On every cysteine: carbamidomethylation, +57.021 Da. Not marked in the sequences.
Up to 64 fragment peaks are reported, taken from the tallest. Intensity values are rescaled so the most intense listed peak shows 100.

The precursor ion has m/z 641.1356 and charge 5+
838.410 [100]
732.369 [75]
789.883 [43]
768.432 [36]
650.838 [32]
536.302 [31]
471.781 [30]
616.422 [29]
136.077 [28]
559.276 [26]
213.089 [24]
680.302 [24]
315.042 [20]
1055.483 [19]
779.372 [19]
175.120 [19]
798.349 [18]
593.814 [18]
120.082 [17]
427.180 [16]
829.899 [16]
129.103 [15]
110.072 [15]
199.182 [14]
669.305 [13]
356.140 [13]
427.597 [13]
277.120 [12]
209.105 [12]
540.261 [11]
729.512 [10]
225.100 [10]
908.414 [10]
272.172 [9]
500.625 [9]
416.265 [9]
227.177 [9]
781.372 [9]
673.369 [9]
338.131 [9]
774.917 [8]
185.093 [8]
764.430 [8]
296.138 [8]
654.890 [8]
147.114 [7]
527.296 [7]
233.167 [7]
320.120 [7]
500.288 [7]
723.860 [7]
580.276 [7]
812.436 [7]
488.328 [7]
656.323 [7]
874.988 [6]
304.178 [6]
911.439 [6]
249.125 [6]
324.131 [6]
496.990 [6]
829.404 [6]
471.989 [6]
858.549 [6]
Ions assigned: 110.072 (imm H) | 120.082 (imm F) | 136.077 (imm Y) | 175.120 (y1) | 185.093 (int. PD-CO) | 209.105 (int. HA) | 213.089 (int. PD) | 225.100 (int. SH) | 296.138 (int. SHA) | 338.131 (b3-H2O) | 356.140 (b3) | 416.265 (y3) | 427.180 (b4) | 471.781 (y7++) | 488.328 (int. KFLV) | 527.296 (y4-H2O) | 536.302 (y8++) | 540.261 (b5) | 559.276 (y13+++) | 593.814 (y9++) | 650.838 (y10++) | 669.305 (b6) | 673.369 (y5) | 723.860 (y11-NH3++) | 732.369 (y11++) | 781.372 (y12-NH3++) | 789.883 (y12++) | 798.349 (b7) | 812.436 (y6-NH3) | 829.404 (y13-H2O++) | 829.899 (y13-NH3++) | 838.410 (y13++) | 911.439 (b8)
Leading candidate: MSHALEEIKKFLVPDYNDEIRQEQLR
How sure: 0.99
Mods: none
Molecular formula: C141H225N39O44S
Calculated monoisotopic mass: 3200.6288 Da
Error: +4.0 ppm
Share of listed intensity explained: 65%
Organism: Homo sapiens
Neutral mass: 3200.642 Da

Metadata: The sample derives from Homo sapiens. The enzyme used for digestion was trypsin. Fragmentation method: HCD.